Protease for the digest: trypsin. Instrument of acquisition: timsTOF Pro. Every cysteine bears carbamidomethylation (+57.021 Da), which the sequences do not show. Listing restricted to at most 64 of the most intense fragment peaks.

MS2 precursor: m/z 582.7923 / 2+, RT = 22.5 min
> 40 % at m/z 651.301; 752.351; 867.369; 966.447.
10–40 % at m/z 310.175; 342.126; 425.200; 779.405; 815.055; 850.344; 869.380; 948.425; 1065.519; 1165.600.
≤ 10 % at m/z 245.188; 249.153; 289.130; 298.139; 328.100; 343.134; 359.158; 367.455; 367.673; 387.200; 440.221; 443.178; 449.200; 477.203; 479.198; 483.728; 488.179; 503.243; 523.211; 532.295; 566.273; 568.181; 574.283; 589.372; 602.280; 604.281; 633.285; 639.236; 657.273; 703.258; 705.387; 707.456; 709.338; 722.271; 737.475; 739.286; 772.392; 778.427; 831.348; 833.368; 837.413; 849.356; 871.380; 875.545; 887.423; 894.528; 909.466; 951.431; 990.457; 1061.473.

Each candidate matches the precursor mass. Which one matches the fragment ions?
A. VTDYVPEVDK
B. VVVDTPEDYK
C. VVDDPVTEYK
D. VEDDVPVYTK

B, sequence VVVDTPEDYK.

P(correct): 99%
Assigned peaks: 966.447 y8 | 867.369 y7 | 651.301 y5 | 752.351 y6 | 948.425 y8-H2O | 1065.519 y9 | 310.175 y2 | 850.344 y7-NH3 | 425.200 y3 | 574.283 parent-NH3++ | 443.178 internal DTPE | 849.356 y7-H2O | 367.673 y6-H2O++ | 483.728 y8++ | 633.285 y5-H2O | 837.413 b8-H2O